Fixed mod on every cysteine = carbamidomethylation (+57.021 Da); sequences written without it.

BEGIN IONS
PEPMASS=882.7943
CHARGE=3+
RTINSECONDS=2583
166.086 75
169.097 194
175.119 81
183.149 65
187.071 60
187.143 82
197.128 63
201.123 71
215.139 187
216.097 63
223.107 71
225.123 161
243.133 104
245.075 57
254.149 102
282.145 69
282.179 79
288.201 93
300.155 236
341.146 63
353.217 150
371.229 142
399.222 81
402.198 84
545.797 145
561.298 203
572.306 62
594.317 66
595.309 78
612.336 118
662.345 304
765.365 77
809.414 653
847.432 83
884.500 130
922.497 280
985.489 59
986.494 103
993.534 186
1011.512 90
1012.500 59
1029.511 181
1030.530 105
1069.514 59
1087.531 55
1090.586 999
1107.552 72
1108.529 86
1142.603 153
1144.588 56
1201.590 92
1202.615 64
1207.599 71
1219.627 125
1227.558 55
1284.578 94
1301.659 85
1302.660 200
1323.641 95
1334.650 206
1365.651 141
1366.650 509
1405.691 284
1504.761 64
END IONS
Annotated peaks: 175.119 is y1 +R, 288.201 is y2 +I, 561.298 is y5 +GSE, 662.345 is y6 +T, 809.414 is y7 +F, 922.497 is y8 +I, 993.534 is y9 +A, 1090.586 is y10 +P, 545.797 is y10(2+), 1219.627 is y11 +E, 1334.650 is y12 +D, 1405.691 is y13 +A, 1504.761 is y14 +V, 201.123 is b2 +LS, 402.198 is b4 +SN, 612.336 is b6 +PI, 1029.511 is b10, 1142.603 is b11 +L, 594.317 is b6-H2O, 595.309 is b6-NH3, 1011.512 is b10-H2O, 1012.500 is b10-NH3, 169.097 is int PA, 187.071 is int AD, 187.143 is int IT-CO, 197.128 is int IT-H2O, 215.139 is int IT, 216.097 is int SQ, 225.123 is int EI-H2O, 243.133 is int EI, 245.075 is int DE, 282.179 is int PAI, 399.222 is int LVAD
Shortlist:
- LSSNPITTSQLVADEPAIFTGSEIR (secure)
Modifications: none | Chemical formula: C115H188N30O41 | Calculated mass: 2645.3548 Da | Precursor error: +2.4 ppm | Precursor neutral mass: 2645.361 Da | Residues the ladder does not order: L1-S2, S3-N4, P5-I6, T7-Q10, G21-E23

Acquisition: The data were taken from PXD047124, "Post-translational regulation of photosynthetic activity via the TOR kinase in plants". Material from Nicotiana benthamiana was analysed. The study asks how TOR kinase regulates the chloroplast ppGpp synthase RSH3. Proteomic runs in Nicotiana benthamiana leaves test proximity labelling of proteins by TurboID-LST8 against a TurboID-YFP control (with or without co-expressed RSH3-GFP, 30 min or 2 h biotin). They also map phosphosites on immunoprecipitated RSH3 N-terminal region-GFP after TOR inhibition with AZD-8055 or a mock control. Experimental condition: material: leaf; treatment: biotin labelling; extract: streptavidin enrichment of biotinylated proteins. The sample was digested using trypsin. Instrument: Q Exactive, HCD.